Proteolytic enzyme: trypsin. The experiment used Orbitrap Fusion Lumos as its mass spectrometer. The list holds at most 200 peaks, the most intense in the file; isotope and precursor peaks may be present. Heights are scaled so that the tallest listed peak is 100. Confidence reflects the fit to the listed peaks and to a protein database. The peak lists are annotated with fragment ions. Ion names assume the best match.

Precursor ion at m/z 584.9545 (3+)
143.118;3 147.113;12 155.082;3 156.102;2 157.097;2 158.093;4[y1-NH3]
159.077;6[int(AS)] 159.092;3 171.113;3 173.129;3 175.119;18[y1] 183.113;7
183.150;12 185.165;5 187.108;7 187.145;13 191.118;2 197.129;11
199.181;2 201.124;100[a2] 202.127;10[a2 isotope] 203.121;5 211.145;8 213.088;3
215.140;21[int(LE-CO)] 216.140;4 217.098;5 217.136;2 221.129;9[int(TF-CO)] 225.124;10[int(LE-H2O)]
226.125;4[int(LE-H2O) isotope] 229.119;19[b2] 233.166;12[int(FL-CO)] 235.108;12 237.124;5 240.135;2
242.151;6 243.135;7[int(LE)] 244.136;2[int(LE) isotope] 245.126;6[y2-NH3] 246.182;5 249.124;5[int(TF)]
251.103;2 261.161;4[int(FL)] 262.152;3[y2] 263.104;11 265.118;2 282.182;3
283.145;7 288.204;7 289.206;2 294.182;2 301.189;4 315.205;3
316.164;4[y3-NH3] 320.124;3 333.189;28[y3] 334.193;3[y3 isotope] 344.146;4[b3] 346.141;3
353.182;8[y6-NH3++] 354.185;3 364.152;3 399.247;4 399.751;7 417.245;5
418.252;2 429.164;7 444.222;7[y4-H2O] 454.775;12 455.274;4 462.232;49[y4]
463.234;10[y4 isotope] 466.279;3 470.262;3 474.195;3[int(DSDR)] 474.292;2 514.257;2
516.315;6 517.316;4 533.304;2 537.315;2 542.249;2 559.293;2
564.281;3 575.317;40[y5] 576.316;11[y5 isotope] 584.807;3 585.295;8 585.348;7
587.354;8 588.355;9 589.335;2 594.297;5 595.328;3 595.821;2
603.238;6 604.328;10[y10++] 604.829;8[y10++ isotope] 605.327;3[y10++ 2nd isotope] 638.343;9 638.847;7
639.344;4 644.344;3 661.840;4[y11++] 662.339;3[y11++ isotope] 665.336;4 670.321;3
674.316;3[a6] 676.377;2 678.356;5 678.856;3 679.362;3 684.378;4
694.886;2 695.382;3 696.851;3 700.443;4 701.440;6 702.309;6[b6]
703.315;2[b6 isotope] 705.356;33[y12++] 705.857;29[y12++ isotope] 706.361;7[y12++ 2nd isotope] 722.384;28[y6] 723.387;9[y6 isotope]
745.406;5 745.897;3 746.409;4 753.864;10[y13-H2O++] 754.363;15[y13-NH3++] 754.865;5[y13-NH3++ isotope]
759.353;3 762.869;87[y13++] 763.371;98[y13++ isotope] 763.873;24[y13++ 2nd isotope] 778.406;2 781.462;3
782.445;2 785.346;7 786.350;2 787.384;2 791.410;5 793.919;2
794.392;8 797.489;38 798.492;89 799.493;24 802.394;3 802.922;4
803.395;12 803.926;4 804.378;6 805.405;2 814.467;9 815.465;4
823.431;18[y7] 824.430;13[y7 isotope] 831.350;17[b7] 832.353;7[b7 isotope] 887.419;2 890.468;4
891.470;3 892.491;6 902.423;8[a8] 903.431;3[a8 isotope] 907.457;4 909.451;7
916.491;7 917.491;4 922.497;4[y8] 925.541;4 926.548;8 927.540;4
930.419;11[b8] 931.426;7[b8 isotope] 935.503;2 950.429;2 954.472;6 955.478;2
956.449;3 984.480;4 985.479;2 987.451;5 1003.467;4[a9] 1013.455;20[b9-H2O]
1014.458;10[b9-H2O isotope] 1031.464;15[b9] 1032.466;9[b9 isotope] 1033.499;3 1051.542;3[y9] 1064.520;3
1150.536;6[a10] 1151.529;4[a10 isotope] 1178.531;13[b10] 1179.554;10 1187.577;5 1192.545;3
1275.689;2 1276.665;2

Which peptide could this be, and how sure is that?
DLDSDREVTFLEASR, probability 99%

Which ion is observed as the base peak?
Identity of m/z 201.124: a2 - the first 2 residues (DL), charge 1+, minus CO.

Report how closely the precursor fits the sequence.
The theoretical value, m/z 584.9515, yields a relative error of +5.2 ppm.

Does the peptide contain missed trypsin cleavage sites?
Missed sites: 1, after R6.

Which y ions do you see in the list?
y1, y2, y3, y4, y5, y6, y7, y8, y9, y10, y11, y12 and y13.